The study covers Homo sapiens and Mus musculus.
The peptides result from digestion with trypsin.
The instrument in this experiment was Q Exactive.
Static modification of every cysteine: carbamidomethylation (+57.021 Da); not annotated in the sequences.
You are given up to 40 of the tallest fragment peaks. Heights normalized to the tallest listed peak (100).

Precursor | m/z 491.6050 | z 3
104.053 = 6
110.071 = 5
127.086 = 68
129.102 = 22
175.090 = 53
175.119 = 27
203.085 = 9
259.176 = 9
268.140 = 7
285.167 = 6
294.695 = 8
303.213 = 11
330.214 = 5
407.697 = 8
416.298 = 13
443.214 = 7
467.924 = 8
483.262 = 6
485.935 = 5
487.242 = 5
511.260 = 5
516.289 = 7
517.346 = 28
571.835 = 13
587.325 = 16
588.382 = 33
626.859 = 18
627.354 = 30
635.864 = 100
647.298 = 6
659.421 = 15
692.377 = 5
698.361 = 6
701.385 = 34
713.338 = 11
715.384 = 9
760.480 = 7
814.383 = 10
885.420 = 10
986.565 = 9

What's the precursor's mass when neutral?
In daltons, 1471.793, from (m/z − 1.00728) × 3.

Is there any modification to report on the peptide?
No, there is none to report.

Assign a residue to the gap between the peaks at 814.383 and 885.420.
It works out to 71.037, which fits alanine (A) (residue mass 71.037).

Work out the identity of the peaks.
175.119 = y1, 303.213 = y2, 416.298 = y3, 517.346 = y4, 259.176 = y4(2+), 588.382 = y5, 294.695 = y5(2+), 659.421 = y6, 330.214 = y6(2+), 986.565 = y9, 571.835 = y10(2+), 635.864 = y11(2+), 701.385 = y12(2+), 467.924 = y12(3+), 203.085 = b2, 487.242 = b4, 713.338 = b6, 814.383 = b7, 407.697 = b7(2+), 885.420 = b8, 443.214 = b8(2+), 626.859 = y11-H2O(2+), 627.354 = y11-NH3(2+), 692.377 = y12-H2O(2+), 175.090 = a2, 285.167 = internal QR, 511.260 = internal QRPE, 104.053 = immonium M

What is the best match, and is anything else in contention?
{"AMQRPETAATLKR": "confident, 99%"}